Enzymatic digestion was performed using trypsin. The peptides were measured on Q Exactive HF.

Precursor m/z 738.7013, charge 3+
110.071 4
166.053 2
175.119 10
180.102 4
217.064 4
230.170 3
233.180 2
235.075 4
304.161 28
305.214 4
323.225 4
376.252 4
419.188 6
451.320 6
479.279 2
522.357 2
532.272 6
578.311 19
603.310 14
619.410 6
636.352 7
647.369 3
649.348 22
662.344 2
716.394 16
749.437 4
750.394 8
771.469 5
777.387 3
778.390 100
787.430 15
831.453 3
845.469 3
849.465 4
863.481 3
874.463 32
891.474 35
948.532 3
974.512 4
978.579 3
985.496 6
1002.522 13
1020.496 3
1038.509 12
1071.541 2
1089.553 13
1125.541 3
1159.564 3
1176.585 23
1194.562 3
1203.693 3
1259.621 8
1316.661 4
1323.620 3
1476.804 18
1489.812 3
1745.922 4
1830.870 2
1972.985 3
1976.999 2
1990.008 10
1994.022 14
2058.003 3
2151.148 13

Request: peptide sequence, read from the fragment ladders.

Precursor at m/z 738.7013 and 3+, hence neutral mass 2213.082 Da.

Reading the y ions from the C-terminus, with water plus a proton (19.018) as the start:
y1 175.119: +156.101 = R
y2 304.161: +129.042 = E
y3 419.188: +115.027 = D
y4 532.272: +113.084 = L/I
y5 603.310: +71.038 = A
y6 716.394: +113.084 = L/I
y7 787.430: +71.036 = A
y8 874.463: +87.033 = S
y9 1002.522: +128.059 = Q
y10 1089.553: +87.031 = S
y11 1176.585: +87.032 = S
y12 1323.620: +147.035 = M(+15.99)
From the last y ion to the whole peptide (MH+): 890.47 = an unread stretch

Here is the b series, read from the N-terminus and starting from a proton (1.007):
b1 376.252: +375.245 = A with the terminal +304.21
b3 578.311: +202.059 = a mass that would fit A + M, or D + S
b4 649.348: +71.037 = A
b5 778.390: +129.042 = E
b6 891.474: +113.084 = L/I
b7 1038.509: +147.035 = M(+15.99)
b8 1125.541: +87.032 = S

Combined: (tmtpro)-A[202.059 Da]AELM(ox)SSQSALALDER. These steps give only the mass of each gap. L is written for L/I.

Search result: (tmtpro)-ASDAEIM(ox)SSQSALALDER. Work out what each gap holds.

SD accounts for the 202.059 gap (calc. 202.059).
Whole peptide: calculated 2213.081 Da, measured 2213.082.

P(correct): 99%
Ion assignments: 175.119 (y1), 217.064 (int M(ox)S-H2O), 235.075 (int M(ox)S), 304.161 (y2), 305.214 (intact tag), 376.252 (b1), 419.188 (y3), 532.272 (y4), 578.311 (b3), 603.310 (y5), 649.348 (b4), 716.394 (y6), 750.394 (a5), 778.390 (b5), 787.430 (y7), 863.481 (a6), 874.463 (y8), 891.474 (b6), 974.512 (b7-CH4SO), 985.496 (y9-NH3), 1002.522 (y9), 1020.496 (b7-H2O), 1038.509 (b7), 1071.541 (y10-H2O), 1089.553 (y10), 1125.541 (b8), 1159.564 (y11-NH3), 1176.585 (y11), 1194.562 (b9-H2O), 1259.621 (y12-CH4SO), 1323.620 (y12)